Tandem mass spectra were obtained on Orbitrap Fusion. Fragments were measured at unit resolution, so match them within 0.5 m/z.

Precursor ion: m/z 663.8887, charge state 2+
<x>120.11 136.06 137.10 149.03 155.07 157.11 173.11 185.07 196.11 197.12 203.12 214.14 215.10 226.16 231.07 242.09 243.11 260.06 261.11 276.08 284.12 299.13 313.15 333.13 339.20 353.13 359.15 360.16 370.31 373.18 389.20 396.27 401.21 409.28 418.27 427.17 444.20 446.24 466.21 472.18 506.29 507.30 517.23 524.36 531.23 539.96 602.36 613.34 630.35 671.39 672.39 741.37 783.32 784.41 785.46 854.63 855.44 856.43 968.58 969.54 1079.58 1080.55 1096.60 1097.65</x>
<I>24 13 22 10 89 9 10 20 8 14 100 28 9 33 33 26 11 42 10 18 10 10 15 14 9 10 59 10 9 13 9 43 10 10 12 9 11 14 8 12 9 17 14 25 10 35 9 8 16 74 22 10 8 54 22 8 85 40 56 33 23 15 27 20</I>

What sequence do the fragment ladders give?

Precursor record: m/z 663.8887 | charge 2+ | neutral mass 1325.763 Da.

y series, C-terminal residue first, counted from water plus a proton (19.018):
y? 155.07: +136.05 = residues left unassigned
y? 226.16: +71.09 = A
y? 339.20: +113.04 = L/I
y? 396.27: +57.07 = G
y? 524.36: +128.09 = K/Q
y? 671.39: +147.03 = F
y? 784.41: +113.02 = L/I
y? 855.44: +71.03 = A
y? 968.58: +113.14 = L/I
y? 1096.60: +128.02 = K/Q
The gap from the last y ion to the whole peptide (MH+) is 230.17, which corresponds to maybe D + D, or E + T, or M + V; order not shown

From the N-terminus, the b series, with one proton (1.007) as its origin:
b2 231.07: +230.06 = maybe D + D, or E + T, or M + V; order not shown
b3 359.15: +128.08 = K/Q
b4 472.18: +113.03 = L/I

Partial sequence: [230.06](K/Q)LALF(K/Q)GLA[136.05]. Mass does not tell L from I, so L stands for either.

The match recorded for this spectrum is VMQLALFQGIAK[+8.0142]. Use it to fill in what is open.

230.06 = VM (calculated 230.109)
136.05 = K[+8.0142] (calculated 136.109)
The peptide's calculated mass is 1325.762 Da.

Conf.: 99%
Assignments: 120.11 [Imm-F], 137.10 [y1-H2O+], 155.07 [y1+], 203.12 [a2+], 226.16 [y2+], 231.07 [b2+], 339.20 [y3+], 359.15 [b3+], 360.16 [b3+ iso1], 396.27 [y4+], 444.20 [a4+], 466.21 [b8++], 472.18 [b4+], 506.29 [y5-H2O+], 507.30 [y5-NH3+], 524.36 [y5+], 671.39 [y6+], 672.39 [y6+ iso1], 784.41 [y7+], 855.44 [y8+], 856.43 [y8+ iso1], 968.58 [y9+], 969.54 [y9+ iso1], 1079.58 [y10-NH3+], 1080.55 [y10-NH3+ iso1], 1096.60 [y10+], 1097.65 [y10+ iso1]